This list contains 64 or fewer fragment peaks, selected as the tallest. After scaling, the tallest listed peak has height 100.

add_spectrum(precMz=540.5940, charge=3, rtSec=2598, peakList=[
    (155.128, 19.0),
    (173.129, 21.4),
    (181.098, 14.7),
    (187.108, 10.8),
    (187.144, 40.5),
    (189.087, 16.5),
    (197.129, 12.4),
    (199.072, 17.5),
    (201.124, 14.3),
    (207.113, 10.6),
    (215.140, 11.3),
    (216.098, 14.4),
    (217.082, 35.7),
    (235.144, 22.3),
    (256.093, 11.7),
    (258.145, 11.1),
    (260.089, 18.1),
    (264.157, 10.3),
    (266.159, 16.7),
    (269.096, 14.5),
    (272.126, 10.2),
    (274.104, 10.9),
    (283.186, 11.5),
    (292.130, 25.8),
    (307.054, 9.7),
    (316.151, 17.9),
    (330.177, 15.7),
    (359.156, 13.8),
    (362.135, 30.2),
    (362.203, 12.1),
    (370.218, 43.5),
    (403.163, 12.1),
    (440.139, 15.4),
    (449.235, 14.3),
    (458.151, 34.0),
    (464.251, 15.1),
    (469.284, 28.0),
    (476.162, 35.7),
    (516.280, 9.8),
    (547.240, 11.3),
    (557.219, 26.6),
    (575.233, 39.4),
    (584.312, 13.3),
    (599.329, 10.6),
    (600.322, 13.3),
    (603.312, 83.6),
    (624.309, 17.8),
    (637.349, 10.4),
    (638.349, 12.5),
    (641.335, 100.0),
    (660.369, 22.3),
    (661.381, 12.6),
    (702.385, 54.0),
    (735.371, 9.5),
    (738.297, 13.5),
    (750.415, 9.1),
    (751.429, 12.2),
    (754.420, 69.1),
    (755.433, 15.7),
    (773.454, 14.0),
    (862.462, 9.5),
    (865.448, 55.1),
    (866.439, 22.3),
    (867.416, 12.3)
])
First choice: SGDSEVYQLGDVSQK[Label:13C(6)15N(2)], near certain, 99%
Modified residues: a heavy SILAC label on K15
Elemental formula: C61[13C]6H106N16[15N]2O28
Calculated monoisotopic mass: 1618.7566 Da
Error: +2.2 ppm
Matched intensity: 53%
Bonds covered: 11 of 14
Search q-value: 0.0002
Protein match: Single-stranded DNA-binding protein, mitochondrial (SSBP1, Q04837)
Organism: Homo sapiens
Neutral mass: 1618.760 Da
Residues the ladder does not order: S1-D3, S4-E5
Peak annotations:
y6+: 641.335
y7+: 754.420
y8-NH3+: 865.448
y3+: 370.218
b6+: 575.233
b5+: 476.162
internal SE: 217.082
b5-H2O+: 458.151
y4+: 469.284
b6-H2O+: 557.219
internal YQ: 292.130
y4++: 235.144
y1+: 155.128
b3+: 260.089
internal SEV: 316.151
y6-NH3+: 624.309
internal SE-H2O: 199.072
y2-NH3+: 266.159
internal SE-CO: 189.087
internal SQ: 216.098
internal GDVS: 359.156
b7+: 738.297
y5+: 584.312
y2+: 283.186
a6+: 547.240
internal VS: 187.108
internal GDV: 272.126

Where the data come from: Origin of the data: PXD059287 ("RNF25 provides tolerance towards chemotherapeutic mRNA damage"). The sample material stems from Homo sapiens. Sample details: strain: HAP1; material: cells; dose: 5 µM; time: 4 hours; extract: diGly (ubiquitin remnant) peptide enrichment. Proteolytic enzyme: trypsin. Acquisition: HCD on Q Exactive Plus.